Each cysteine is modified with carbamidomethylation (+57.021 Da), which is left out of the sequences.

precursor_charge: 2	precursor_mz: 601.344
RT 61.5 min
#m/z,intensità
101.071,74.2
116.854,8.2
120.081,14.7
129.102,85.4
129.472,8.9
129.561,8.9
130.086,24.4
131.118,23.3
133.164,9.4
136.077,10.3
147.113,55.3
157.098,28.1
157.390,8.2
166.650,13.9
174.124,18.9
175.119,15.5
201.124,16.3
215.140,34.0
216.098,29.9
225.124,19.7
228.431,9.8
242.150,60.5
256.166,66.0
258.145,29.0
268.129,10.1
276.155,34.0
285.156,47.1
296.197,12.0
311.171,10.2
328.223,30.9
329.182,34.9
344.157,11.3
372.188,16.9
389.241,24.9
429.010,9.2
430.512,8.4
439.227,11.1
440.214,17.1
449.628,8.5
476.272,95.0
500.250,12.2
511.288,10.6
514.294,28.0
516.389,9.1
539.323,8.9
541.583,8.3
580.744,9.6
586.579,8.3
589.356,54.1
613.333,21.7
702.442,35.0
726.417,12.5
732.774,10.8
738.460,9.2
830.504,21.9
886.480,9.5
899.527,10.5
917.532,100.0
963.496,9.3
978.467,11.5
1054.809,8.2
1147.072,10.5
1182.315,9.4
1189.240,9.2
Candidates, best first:
1. [Carbamyl]-LQSQLLSLEK (moderate)
2. [Carbamyl]-LQSQLLSIEK (very low)
Peak annotations (top candidate): 101.071 is imm. Q, 129.102 is a1, 130.086 is y1-NH3, 147.113 is y1, 157.098 is b1, 201.124 is int LS, 216.098 is int QS, 242.150 is int QL, 258.145 is y2-H2O, 268.129 is b2-NH3, 276.155 is y2, 285.156 is b2, 311.171 is int SQL-H2O, 329.182 is int SQL, 344.157 is int QSQ, 372.188 is b3, 389.241 is y3, 476.272 is y4, 500.250 is b4, 514.294 is y9-H2O²⁺, 589.356 is y5, 613.333 is b5, 702.442 is y6, 726.417 is b6, 830.504 is y7, 899.527 is y8-H2O, 917.532 is y8

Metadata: organism=Homo sapiens. The sample: clinical group: histologically normal; time: adult; material: kidney; extract: basic reversed-phase peptide fractionation; method: basic reversed-phase fractionation, LTQ Orbitrap Velos; fraction: 18. Enzyme used for proteolysis: trypsin. Dissociation method: HCD.